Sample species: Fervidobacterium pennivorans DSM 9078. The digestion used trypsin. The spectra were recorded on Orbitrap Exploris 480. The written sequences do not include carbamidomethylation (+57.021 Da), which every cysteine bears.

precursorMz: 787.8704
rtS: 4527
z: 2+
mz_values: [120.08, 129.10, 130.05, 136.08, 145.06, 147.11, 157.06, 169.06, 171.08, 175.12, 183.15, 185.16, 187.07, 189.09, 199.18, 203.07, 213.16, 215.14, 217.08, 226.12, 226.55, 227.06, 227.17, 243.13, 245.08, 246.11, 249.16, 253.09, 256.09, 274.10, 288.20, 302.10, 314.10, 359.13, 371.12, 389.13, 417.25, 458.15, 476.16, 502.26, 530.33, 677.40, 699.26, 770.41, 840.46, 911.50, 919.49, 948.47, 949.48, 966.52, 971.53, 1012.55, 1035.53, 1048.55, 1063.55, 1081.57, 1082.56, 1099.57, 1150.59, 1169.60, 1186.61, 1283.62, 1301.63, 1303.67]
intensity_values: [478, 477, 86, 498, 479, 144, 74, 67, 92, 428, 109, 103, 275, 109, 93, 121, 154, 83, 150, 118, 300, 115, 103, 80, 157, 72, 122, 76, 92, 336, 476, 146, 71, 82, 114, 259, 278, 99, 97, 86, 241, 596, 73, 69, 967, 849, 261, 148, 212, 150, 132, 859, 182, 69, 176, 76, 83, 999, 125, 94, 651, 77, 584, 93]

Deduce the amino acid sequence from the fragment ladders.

The neutral mass of the precursor (m/z 787.8704, 2+) is 1573.726 Da.

Beginning at water plus a proton (19.018), read the y ions from the C-terminus:
y1 175.12: +156.10 = R
y2 288.20: +113.08 = L/I
y3 417.25: +129.05 = E
y4 530.33: +113.08 = L/I
y5 677.40: +147.07 = F
y6 840.46: +163.06 = Y
y7 911.50: +71.04 = A
y8 1012.55: +101.05 = T
y9 1099.57: +87.02 = S
y10 1186.61: +87.04 = S
y11 1301.63: +115.02 = D
Step from the final y ion to the whole peptide (MH+): 273.10 = tentatively C(+57.02) + L/I, or S + W, order unknown

Beginning at a proton (1.007), read the b ions from the N-terminus:
b2 145.06: +144.05 = tentatively G + S, order unknown
b3 274.10: +129.04 = E
b4 389.13: +115.03 = D
b5 476.16: +87.03 = S

These steps get as far as <144.05>EDSSTAYFLELR, leaving the gaps open. L = Leu or Ile.

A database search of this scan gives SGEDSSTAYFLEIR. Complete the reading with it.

144.05 = SG (calculated 144.053)
The whole peptide comes to 1573.726 Da, against 1573.726 measured.

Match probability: 99%
Matched peaks: immonium F 120.08, immonium Y 136.08, b2 145.06, internal-GE-18 169.06, internal-ST-18 171.08, y1 175.12, internal-GE 187.07, internal-ST 189.09, internal-DS 203.07, internal-LE-28 215.14, internal-ED-28 217.08, internal-ED-18 227.06, internal-LE 243.13, internal-ED 245.08, a3 246.11, b3-18 256.09, b3 274.10, y2 288.20, internal-GED 302.10, b4-18 371.12, b4 389.13, y3 417.25, b5-18 458.15, b5 476.16, y4 530.33, y5 677.40, y6 840.46, y7 911.50, y8 1012.55, y9-18 1081.57, y9-17 1082.56, y9 1099.57, y10 1186.61, y11-18 1283.62, y11 1301.63